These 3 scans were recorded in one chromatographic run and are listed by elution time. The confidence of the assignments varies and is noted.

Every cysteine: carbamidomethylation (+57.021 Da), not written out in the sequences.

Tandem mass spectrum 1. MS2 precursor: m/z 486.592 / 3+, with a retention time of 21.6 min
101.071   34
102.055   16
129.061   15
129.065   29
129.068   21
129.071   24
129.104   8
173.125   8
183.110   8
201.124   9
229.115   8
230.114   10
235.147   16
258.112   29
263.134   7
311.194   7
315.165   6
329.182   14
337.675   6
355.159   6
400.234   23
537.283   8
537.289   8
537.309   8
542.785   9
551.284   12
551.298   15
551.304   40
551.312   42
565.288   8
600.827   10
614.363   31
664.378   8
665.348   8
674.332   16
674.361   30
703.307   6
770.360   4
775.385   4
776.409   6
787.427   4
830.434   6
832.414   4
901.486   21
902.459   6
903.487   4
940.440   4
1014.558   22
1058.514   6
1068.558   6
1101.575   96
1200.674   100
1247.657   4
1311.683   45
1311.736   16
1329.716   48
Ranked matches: none found

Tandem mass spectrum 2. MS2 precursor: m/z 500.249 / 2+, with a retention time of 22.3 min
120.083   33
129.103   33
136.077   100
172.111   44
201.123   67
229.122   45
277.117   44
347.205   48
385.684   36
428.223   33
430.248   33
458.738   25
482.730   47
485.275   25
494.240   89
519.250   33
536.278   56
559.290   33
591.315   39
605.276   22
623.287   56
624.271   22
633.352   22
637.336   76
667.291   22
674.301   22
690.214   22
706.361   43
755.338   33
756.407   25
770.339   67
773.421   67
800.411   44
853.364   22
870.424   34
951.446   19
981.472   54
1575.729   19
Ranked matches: not identified

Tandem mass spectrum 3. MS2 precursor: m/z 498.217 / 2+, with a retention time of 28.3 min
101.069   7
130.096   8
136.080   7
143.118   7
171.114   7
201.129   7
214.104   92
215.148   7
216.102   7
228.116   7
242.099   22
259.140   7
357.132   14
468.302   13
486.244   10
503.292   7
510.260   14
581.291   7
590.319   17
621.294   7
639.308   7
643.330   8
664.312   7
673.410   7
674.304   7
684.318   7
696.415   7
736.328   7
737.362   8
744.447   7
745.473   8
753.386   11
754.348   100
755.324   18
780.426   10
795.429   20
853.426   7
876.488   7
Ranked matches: no peptide assigned

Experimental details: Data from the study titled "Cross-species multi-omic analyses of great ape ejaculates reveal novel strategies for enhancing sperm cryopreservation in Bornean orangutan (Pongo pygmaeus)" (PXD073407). The study's record names Pan troglodytes and Pongo pygmaeus. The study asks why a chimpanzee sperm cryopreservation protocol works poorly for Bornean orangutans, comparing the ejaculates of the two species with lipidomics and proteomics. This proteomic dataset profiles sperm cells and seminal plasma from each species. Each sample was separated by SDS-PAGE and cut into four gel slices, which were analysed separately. The proteins were cleaved with trypsin. For these measurements the instrument was Orbitrap Fusion.